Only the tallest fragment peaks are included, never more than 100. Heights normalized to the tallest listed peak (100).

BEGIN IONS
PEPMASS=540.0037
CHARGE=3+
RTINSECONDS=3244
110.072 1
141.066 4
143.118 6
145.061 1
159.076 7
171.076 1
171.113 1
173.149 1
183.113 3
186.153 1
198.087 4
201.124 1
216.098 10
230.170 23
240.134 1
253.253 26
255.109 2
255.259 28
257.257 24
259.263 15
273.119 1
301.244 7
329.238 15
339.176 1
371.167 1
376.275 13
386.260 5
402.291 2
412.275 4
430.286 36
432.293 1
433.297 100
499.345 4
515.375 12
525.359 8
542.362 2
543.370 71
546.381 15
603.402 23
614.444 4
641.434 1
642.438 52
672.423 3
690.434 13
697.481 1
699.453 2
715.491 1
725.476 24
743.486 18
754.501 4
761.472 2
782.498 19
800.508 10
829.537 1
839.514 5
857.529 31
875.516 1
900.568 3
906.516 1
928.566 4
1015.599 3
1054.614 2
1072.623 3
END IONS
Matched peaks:
433.297,y2
543.370,b3
642.438,b4
430.286,b2
857.529,b7
725.476,b5-H2O
230.170,whole tag
603.402,y4
782.498,b6-H2O
743.486,b5
329.238,b1
546.381,y3
376.275,y1
690.434,y5
515.375,a3
800.508,b6
216.098,int. TGG
525.359,b3-H2O
159.076,int. TG
301.244,a1
143.118,int. GI-CO
839.514,b7-H2O
928.566,b8
412.275,b2-H2O
198.087,int. TGG-H2O
141.066,int. TG-H2O
614.444,a4
183.113,int. VT-H2O
1015.599,b9
900.568,a8
1072.623,b10
672.423,y5-H2O
402.291,a2
1054.614,b10-H2O
761.472,y6
829.537,a7
145.061,int. SG
273.119,int. GGAS
171.113,int. GI
715.491,a5
875.516,y8
201.124,int. VT
Peptide: [TMT6plex]-VTIVTGGASGIGK[TMT6plex]
P(correct): 99%
Error: +1.6 ppm; Intensity explained: 82%; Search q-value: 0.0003; Species: Pisum sativum; Precursor neutral mass: 1616.989 Da

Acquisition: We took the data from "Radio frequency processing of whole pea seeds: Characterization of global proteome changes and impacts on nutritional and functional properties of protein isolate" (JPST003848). Derived from Lathyrus oleraceus subsp. oleraceus. Sample details: material: seed protein isolate. Proteins were digested with trypsin. Recorded on Q Exactive.